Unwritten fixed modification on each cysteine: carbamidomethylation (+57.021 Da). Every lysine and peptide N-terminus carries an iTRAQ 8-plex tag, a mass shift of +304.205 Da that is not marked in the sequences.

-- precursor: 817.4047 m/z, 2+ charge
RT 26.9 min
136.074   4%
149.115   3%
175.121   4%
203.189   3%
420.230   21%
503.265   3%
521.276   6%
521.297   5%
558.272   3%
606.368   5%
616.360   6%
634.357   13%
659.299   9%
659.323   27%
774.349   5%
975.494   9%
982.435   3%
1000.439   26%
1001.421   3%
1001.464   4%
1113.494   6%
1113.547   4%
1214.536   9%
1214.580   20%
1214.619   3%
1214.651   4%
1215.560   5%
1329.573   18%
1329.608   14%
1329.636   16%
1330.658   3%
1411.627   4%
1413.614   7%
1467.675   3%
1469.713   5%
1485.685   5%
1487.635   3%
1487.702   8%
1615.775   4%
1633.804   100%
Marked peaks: 175.121 y1, 558.272 y4, 659.323 y5, 774.349 y6, 1000.439 y8, 1214.580 y10, 521.297 b2, 975.494 b6, 982.435 y8-H2O, 616.360 b3-H2O, 136.074 immonium Y
Shortlist:
* DTLPEDTGYYR [near certain]
PTMs: only the fixed ones
Chemical formula: C65[13C]7H108N17[15N]O25
Precursor mass error: +0.6 ppm
Bonds covered: 7 of 10
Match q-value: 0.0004
Protein: Titin (TTN, A0ABI8A553)
Position in protein: 34000-34010
Protein's organism: Felis catus
Stretches of unproven order: P4-E5, G8-Y10

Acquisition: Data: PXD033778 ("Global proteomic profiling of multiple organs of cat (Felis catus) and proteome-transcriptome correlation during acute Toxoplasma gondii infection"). The analysed material came from Felis catus. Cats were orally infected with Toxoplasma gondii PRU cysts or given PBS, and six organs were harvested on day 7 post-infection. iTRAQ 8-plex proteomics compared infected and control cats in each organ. Enzymatic digestion was performed using trypsin. MS/MS acquired on TripleTOF 5600.